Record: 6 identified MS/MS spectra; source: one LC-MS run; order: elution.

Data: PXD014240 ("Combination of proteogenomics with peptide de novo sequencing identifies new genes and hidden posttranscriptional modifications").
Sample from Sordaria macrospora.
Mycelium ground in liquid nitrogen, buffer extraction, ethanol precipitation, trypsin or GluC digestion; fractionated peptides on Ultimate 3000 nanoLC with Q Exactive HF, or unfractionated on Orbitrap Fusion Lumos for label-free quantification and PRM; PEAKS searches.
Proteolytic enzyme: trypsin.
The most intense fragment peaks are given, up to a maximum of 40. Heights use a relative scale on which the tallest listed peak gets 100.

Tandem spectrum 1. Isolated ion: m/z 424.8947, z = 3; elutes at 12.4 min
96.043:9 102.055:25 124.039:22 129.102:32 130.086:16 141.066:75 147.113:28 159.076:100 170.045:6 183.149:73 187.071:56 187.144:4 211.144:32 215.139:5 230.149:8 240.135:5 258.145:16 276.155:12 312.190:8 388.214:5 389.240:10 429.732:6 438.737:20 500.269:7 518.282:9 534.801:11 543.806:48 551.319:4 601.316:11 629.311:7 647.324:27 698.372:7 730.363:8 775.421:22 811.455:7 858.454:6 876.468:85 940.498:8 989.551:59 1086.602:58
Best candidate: GEPLTKEEIEK [99%]
Explained peaks:
96.043 9 none
102.055 25 imm E
124.039 22 none
129.102 32 y1-H2O
130.086 16 y1-NH3
141.066 75 none
147.113 28 y1
159.076 100 a2
170.045 6 none
183.149 73 internal-PL-CO
187.071 56 b2
187.144 4 internal-LT-CO
211.144 32 internal-PL
215.139 5 internal-LT
230.149 8 internal-TK
240.135 5 none
258.145 16 y2-H2O
276.155 12 y2
312.190 8 internal-PLT
388.214 5 y6++
389.240 10 y3
429.732 6 y7-H2O++
438.737 20 y7++
500.269 7 y4-H2O
518.282 9 y4
534.801 11 y9-H2O++
543.806 48 y9++
551.319 4 none
601.316 11 none
629.311 7 y5-H2O
647.324 27 y5
698.372 7 internal-PLTKEE
730.363 8 none
775.421 22 y6
811.455 7 none
858.454 6 y7-H2O
876.468 85 y7
940.498 8 none
989.551 59 y8
1086.602 58 y9

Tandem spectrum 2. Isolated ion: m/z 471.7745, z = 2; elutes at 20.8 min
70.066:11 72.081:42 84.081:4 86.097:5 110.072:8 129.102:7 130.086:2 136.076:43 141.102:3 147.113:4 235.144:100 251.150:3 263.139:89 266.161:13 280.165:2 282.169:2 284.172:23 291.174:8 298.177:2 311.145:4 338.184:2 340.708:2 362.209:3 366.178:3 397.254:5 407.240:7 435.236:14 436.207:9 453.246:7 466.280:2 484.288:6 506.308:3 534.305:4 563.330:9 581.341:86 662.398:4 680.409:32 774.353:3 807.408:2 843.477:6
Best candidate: VYVPSIHK [99%]
Explained peaks:
70.066 11 imm P
72.081 42 imm V
84.081 4 imm K-NH3
86.097 5 imm L/I
110.072 8 imm H
129.102 7 y1-H2O
130.086 2 y1-NH3
136.076 43 imm Y
141.102 3 none
147.113 4 y1
235.144 100 a2
251.150 3 internal-IH
263.139 89 b2
266.161 13 y2-H2O
280.165 2 internal-PSI-H2O
282.169 2 y5-H2O++
284.172 23 y2
291.174 8 y5++
298.177 2 internal-PSI
311.145 4 none
338.184 2 internal-SIH
340.708 2 y6++
362.209 3 b3
366.178 3 none
397.254 5 y3
407.240 7 none
435.236 14 internal-PSIH
436.207 9 none
453.246 7 none
466.280 2 y4-H2O
484.288 6 y4
506.308 3 none
534.305 4 none
563.330 9 y5-H2O
581.341 86 y5
662.398 4 y6-H2O
680.409 32 y6
774.353 3 none
807.408 2 none
843.477 6 y7

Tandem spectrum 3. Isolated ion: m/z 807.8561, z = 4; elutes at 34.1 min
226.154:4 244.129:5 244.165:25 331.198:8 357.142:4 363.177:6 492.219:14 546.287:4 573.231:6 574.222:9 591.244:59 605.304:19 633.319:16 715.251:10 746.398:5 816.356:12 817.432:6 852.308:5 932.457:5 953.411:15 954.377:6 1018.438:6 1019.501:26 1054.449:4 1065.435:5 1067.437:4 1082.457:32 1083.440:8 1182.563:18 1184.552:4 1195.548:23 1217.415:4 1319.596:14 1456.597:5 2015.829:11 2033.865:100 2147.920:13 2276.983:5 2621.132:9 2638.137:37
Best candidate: KDTMDPGAHELPGSDNEDHYSDAISGSASPK [99%]
Explained peaks:
226.154 4 y2-H2O
244.129 5 b2
244.165 25 y2
331.198 8 y3
357.142 4 internal-PGSD
363.177 6 internal-PGAH
492.219 14 internal-PGAHE
546.287 4 y6
573.231 6 b5-H2O
574.222 9 b5-NH3
591.244 59 b5
605.304 19 internal-PGAHEL
633.319 16 y7
715.251 10 none
746.398 5 y8
816.356 12 b8
817.432 6 y9
852.308 5 none
932.457 5 y10
953.411 15 b9
954.377 6 none
1018.438 6 none
1019.501 26 y11
1054.449 4 none
1065.435 5 b10-NH3
1067.437 4 none
1082.457 32 b10
1083.440 8 none
1182.563 18 y12
1184.552 4 none
1195.548 23 b11
1217.415 4 none
1319.596 14 none
1456.597 5 none
2015.829 11 y20-H2O
2033.865 100 y20
2147.920 13 none
2276.983 5 none
2621.132 9 y26-NH3
2638.137 37 y26

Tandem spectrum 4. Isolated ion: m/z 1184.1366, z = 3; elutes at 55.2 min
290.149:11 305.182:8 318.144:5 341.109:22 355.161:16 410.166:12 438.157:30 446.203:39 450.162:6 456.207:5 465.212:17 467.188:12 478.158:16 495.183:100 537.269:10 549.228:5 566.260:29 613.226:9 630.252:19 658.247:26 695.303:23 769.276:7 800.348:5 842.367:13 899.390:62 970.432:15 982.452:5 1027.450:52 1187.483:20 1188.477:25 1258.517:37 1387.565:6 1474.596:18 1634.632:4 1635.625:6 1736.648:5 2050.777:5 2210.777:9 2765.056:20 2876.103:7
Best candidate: [-17.0265]-QDNPGYQPEQTVC[+57.0215]GSGNTC[+57.0215]SEAC[+57.0215]GAGFETC[+57.0215]ASK [99%]
Explained peaks:
290.149 11 none
305.182 8 y3
318.144 5 internal-PGY
341.109 22 b3
355.161 16 internal-QPE
410.166 12 a4
438.157 30 b4
446.203 39 internal-PGYQ
450.162 6 none
456.207 5 internal-PEQT
465.212 17 y4
467.188 12 a5
478.158 16 b5-NH3
495.183 100 b5
537.269 10 none
549.228 5 y5-NH3
566.260 29 y5
613.226 9 none
630.252 19 a6
658.247 26 b6
695.303 23 y6
769.276 7 b7-NH3
800.348 5 none
842.367 13 y7
899.390 62 y8
970.432 15 y9
982.452 5 none
1027.450 52 y10
1187.483 20 y11
1188.477 25 y11 isotope
1258.517 37 y12
1387.565 6 y13
1474.596 18 y14
1634.632 4 y15
1635.625 6 y15 isotope
1736.648 5 none
2050.777 5 y20
2210.777 9 none
2765.056 20 y26
2876.103 7 y27-NH3

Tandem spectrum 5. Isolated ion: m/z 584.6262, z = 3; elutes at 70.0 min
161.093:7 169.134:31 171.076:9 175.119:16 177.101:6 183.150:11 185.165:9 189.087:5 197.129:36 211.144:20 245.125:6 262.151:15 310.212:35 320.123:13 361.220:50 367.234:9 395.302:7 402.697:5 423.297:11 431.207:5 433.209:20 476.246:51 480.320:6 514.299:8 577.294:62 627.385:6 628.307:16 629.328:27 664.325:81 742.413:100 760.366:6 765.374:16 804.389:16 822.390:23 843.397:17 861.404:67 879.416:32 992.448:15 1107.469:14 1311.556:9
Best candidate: IPVIGFDMGGTSTDVSR [99%]
Explained peaks:
161.093 7 internal-TS-CO
169.134 31 internal-PV-CO
171.076 9 internal-TS-H2O
175.119 16 y1
177.101 6 none
183.150 11 a2
185.165 9 none
189.087 5 internal-TS
197.129 36 internal-PV
211.144 20 b2
245.125 6 y2-NH3
262.151 15 y2
310.212 35 b3
320.123 13 internal-GFD
361.220 50 y3
367.234 9 internal-PVIG
395.302 7 a4
402.697 5 y8-H2O++
423.297 11 b4
431.207 5 y9-H2O++
433.209 20 internal-IGFD
476.246 51 y4
480.320 6 b5
514.299 8 internal-PVIGF
577.294 62 y5
627.385 6 b6
628.307 16 none
629.328 27 internal-PVIGFD
664.325 81 y6
742.413 100 b7
760.366 6 none
765.374 16 y7
804.389 16 y8-H2O
822.390 23 y8
843.397 17 none
861.404 67 y9-H2O
879.416 32 y9
992.448 15 y10-H2O
1107.469 14 y11-H2O
1311.556 9 y13-H2O

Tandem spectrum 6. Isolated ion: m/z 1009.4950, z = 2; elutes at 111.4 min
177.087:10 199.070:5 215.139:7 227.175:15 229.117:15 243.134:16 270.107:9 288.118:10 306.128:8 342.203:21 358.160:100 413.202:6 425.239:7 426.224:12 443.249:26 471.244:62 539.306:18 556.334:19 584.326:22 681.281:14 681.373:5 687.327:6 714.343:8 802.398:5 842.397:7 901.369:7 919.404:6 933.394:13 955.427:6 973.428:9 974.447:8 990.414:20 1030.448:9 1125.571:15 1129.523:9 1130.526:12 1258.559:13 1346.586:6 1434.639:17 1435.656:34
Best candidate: LEDLLPLSFGPDQMGVESA [99%]
Explained peaks:
177.087 10 y2
199.070 5 none
215.139 7 a2
227.175 15 internal-LL
229.117 15 internal-DL
243.134 16 b2
270.107 9 internal-GPD
288.118 10 y3-H2O
306.128 8 y3
342.203 21 internal-DLL
358.160 100 b3
413.202 6 none
425.239 7 none
426.224 12 none
443.249 26 a4
471.244 62 b4
539.306 18 none
556.334 19 a5
584.326 22 b5
681.281 14 none
681.373 5 b6
687.327 6 none
714.343 8 none
802.398 5 none
842.397 7 none
901.369 7 none
919.404 6 none
933.394 13 y9
955.427 6 none
973.428 9 none
974.447 8 none
990.414 20 y10
1030.448 9 none
1125.571 15 none
1129.523 9 none
1130.526 12 none
1258.559 13 none
1346.586 6 none
1434.639 17 y14
1435.656 34 none